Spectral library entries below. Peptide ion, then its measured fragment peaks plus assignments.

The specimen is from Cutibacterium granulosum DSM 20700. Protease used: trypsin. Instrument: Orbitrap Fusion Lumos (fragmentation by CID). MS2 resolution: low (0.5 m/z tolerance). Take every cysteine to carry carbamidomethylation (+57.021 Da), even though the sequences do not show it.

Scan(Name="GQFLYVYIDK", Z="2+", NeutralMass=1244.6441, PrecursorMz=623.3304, mzs=[186.06,262.11,272.20,276.20,288.10,333.15,334.23,375.38,401.32,418.19,435.13,446.29,464.24,492.35,506.33,522.40,526.73,528.14,532.38,534.21,538.34,539.27,556.39,560.31,571.47,585.91,587.27,592.42,605.54,606.35,609.32,614.18,615.00,637.50,674.63,692.31,708.36,709.40,716.96,732.42,755.80,800.50,801.45,812.98,814.36,827.78,830.21,836.66,848.61,849.94,851.71,855.41,871.54,885.62,910.67,913.54,914.69,916.50,984.60,985.61,1018.41,1060.73,1061.69,1099.52], intensities=[17,9,11,13,11,56,17,20,9,12,22,27,13,11,10,11,9,14,18,12,58,20,9,12,9,25,12,30,20,22,35,76,81,54,9,12,56,23,19,20,14,89,26,20,12,18,9,21,11,9,11,23,22,10,9,58,35,12,16,13,11,100,73,9], annotation=["b(2)+","y(2)+","","","","b(3)+","","y(3)+","","","","b(4)+","","","","","","","","","y(4)+","y(4)+ iso1","","","","","","b(5)-NH3+","","","b(5)+","p-H2O++","","y(5)+","","","b(6)+","b(6)+ iso1","","","","y(6)+","y(6)+ iso1","","","","","","","","","","b(7)+","","","y(7)+","y(7)+ iso1","","b(8)+","b(8)+ iso1","","y(8)+","y(8)+ iso1","b(9)+"])
Assignment confidence: 99%